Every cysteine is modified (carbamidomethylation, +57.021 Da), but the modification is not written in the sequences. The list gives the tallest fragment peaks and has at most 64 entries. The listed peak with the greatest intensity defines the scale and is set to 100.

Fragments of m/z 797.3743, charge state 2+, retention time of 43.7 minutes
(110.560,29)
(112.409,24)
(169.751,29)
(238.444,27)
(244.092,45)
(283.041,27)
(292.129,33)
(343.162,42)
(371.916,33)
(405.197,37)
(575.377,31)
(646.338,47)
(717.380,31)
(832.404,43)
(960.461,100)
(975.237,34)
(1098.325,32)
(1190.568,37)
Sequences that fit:
#1 VDQYQGADAAGLEEK | 90%
Modifications: none
Calculated mass: 1592.7318 Da
Intensity explained: 56%
Bond coverage: 6 of 14
Protein: Thioredoxin-like 1 (TXNL1, A0A671V7N9)
Stretches of unproven order: V1-Q3, Y4-Q5, G6-A7, A10-L12, E13-K15
What each peak is: 405.20 -> y3+; 646.34 -> y6+; 717.38 -> y7+; 832.40 -> y8+; 960.46 -> y10+; 343.16 -> b3+; 244.09 -> int DQ; 292.13 -> int QY

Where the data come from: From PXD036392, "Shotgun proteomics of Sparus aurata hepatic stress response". The sample originates from Sparus aurata. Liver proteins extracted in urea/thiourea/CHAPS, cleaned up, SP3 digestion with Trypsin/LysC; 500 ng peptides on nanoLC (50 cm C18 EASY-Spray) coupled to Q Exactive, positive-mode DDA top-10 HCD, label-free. Sample details: material: liver; trial: net handling; time: 45 days. The proteins were cleaved with trypsin. For these measurements the instrument was Q Exactive.